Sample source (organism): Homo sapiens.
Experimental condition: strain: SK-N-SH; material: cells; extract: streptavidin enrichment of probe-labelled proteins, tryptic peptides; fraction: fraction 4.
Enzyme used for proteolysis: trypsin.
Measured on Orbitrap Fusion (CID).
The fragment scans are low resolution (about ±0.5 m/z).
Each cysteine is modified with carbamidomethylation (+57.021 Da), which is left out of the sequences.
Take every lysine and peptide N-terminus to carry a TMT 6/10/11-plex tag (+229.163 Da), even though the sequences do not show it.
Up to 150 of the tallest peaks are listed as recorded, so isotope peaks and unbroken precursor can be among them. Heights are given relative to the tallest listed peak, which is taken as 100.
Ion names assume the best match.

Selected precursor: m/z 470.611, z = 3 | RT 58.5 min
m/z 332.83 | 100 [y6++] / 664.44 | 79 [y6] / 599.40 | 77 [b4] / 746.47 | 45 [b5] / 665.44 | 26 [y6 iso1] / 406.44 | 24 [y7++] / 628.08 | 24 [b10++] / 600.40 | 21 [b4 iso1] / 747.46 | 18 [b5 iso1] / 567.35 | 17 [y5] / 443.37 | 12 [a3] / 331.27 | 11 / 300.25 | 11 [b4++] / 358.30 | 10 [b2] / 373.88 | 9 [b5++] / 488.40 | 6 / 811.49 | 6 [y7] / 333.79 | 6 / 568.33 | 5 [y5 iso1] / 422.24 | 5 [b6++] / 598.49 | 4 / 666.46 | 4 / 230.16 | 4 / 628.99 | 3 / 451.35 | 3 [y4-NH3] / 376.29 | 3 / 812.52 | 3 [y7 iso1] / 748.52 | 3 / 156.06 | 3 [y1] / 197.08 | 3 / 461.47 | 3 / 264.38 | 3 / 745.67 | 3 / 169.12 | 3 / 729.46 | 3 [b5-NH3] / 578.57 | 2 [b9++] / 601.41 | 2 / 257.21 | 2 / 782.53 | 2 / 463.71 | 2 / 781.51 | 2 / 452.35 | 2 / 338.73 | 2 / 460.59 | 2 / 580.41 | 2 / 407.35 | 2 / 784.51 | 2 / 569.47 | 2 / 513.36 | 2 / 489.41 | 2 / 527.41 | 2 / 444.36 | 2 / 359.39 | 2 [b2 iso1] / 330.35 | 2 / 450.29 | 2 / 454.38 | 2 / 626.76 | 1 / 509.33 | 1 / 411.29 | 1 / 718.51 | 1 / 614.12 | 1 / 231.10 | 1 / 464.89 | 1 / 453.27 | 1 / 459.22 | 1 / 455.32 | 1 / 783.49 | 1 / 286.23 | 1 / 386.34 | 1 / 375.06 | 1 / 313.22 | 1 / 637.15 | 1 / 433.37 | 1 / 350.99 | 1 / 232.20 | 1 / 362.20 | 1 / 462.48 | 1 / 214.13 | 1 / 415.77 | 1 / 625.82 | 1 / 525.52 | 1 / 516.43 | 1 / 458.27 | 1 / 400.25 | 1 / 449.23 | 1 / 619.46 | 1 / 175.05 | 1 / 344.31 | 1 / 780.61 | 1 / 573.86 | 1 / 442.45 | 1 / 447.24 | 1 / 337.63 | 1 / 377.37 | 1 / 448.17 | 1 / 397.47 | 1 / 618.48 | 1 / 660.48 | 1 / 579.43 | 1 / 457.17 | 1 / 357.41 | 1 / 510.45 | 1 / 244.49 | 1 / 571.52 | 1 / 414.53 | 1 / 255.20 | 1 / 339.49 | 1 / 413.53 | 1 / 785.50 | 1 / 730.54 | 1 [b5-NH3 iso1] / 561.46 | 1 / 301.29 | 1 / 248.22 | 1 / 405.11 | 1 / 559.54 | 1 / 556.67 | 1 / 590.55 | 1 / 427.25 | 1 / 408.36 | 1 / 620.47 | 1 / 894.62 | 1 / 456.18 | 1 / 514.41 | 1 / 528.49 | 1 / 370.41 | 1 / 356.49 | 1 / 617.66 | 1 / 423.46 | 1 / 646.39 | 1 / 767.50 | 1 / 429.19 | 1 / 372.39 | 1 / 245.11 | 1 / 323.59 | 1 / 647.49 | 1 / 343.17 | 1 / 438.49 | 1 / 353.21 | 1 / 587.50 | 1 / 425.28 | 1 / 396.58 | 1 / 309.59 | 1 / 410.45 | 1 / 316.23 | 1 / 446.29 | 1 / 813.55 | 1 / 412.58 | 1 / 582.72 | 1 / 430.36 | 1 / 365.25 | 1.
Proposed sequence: AGLQFPVGRVH (confident)
Modifications: only the fixed ones
Calculated monoisotopic mass: 1408.8142 Da
Matched intensity: 75%
Bonds covered: 6 of 10